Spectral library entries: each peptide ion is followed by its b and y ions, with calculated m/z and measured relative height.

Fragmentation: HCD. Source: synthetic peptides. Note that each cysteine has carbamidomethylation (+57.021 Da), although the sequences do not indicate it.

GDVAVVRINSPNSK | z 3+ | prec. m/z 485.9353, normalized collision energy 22
{173.056, 4.00} [b2] {272.124, 12.00} [b3] {343.161, 7.00} [b4] {442.230, 3.00} [b5] {458.254, 4.00} [y8++] {507.788, 27.00} [y9++] {557.322, 56.01} [y10++] {592.841, 100.00} [y11++]
{642.375, 18.01} [y12++]

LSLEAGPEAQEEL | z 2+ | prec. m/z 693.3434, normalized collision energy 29
{132.102, 100.00} [y1] {201.123, 42.60} [b2] {261.145, 27.78} [y2] {314.207, 12.96} [b3] {390.187, 22.22} [y3] {443.250, 50.00} [b4] {514.287, 31.47} [b5] {518.246, 24.07} [y4]
{571.309, 24.07} [b6] {589.283, 12.96} [y5] {797.404, 48.14} [b8] {815.378, 31.47} [y7] {868.441, 31.47} [b9] {872.400, 37.04} [y8] {943.437, 25.93} [y9] {996.500, 37.04} [b10]
{1125.542, 37.04} [b11] {1254.585, 12.96} [b12]

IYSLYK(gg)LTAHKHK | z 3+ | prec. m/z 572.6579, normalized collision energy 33
{147.113, 18.01} [y1] {277.155, 20.00} [b2] {284.172, 32.01} [y2] {364.187, 8.00} [b3] {412.267, 10.00} [y3] {538.820, 15.00} [y8++] {549.326, 7.00} [y4] {620.363, 52.00} [y5]
{676.893, 20.00} [y10++] {720.410, 100.00} [y11++] {721.410, 36.01} [y6] {801.941, 50.98} [y12++] {834.494, 31.01} [y7] {1076.632, 15.00} [y8] {1239.696, 13.00} [y9]